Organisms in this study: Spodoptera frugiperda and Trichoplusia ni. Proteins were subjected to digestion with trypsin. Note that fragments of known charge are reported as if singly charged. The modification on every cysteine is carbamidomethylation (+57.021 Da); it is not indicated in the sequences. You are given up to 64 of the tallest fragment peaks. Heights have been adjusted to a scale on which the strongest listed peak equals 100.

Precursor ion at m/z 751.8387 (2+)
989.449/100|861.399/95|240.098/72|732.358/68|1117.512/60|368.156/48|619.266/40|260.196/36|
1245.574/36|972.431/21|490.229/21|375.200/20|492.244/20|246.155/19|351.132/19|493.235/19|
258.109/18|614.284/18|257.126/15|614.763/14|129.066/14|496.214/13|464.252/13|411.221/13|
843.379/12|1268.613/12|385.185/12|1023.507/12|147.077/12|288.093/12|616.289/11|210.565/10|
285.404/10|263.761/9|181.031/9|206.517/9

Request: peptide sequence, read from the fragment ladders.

Given a precursor m/z of 751.8387 and a charge of 2+, the neutral mass equals 1501.663 Da.

Stepping through the y ions from the C-terminus, beginning from water plus a proton (19.018):
y2 246.155: +227.137 = a gap (could be A + R, or L/I + N, or Q + V, in either order)
y3 375.200: +129.045 = E
y4 490.229: +115.029 = D
y5 619.266: +129.037 = E
y6 732.358: +113.092 = L/I
y7 861.399: +129.041 = E
y8 989.449: +128.050 = Q
y9 1117.512: +128.063 = Q
y10 1245.574: +128.062 = Q
Last y -> MH+ (whole peptide): 257.10 = a gap (could be C(+57.02) + P, or E + Q, in either order)

What the steps support is [gap 257.10]QQQELEDE[gap 227.137]; they leave the rest open. L = Leu or Ile.

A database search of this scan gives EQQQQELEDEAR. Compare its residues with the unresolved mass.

Gap 257.10 -> EQ (257.101)
Gap 227.137 -> AR (227.138)
Peptide mass: 1501.664 Da (calculated).

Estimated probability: 99%
Peak assignments: y8 = 989.449; y7 = 861.399; b2-H2O = 240.098; y6 = 732.358; y9 = 1117.512; b3-H2O = 368.156; y5 = 619.266; y10 = 1245.574; y8-NH3 = 972.431; y4 = 490.229; y3 = 375.200; y2 = 246.155; b2 = 258.109; y10-H2O(2+) = 614.284; QQ internal = 257.126; b4-H2O = 496.214; y7-H2O = 843.379; QQQ internal = 385.185